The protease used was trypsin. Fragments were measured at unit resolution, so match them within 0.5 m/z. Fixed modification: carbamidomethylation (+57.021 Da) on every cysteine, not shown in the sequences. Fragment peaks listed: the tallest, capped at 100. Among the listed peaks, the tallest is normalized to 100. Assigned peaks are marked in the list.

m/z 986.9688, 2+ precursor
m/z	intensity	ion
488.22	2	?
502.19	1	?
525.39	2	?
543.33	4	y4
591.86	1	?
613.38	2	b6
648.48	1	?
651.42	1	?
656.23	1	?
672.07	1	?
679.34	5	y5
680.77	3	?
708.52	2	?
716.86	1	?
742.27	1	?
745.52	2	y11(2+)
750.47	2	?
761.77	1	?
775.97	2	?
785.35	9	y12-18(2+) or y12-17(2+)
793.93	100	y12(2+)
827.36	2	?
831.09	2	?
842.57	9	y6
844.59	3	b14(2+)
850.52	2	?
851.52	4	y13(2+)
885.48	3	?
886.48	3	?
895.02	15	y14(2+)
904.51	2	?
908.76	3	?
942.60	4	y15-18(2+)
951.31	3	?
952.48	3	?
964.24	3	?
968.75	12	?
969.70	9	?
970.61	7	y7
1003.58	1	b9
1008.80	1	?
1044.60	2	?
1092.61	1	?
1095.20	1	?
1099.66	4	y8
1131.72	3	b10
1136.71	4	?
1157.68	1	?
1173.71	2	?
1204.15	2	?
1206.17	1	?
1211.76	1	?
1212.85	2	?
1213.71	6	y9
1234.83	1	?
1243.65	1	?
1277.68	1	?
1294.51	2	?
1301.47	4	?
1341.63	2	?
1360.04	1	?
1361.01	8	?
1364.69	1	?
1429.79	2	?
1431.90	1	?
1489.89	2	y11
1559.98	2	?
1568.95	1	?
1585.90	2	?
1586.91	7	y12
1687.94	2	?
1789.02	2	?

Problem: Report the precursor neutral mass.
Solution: By the relation M = (m/z − 1.00728) × 2, M is 1971.923 Da.

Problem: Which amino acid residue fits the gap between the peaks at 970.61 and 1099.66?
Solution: The observed gap, 129.05, agrees with the residue mass of glutamate (E), 129.04.

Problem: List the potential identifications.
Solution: {"ALSDPEFNEQYK(+8.01)EQMK(+8.01)": "confident"}

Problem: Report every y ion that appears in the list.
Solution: y4, y5, y6, y7, y8, y9, y11, y12, y13 and y14.

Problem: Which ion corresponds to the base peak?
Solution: Ion: y12(2+). m/z: 793.93. Corresponds to the last 12 residues (PEFNEQYKEQMK), charge 2+.

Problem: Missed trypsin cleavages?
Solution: No site was missed.

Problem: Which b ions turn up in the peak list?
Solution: b6, b9, b10 and b14.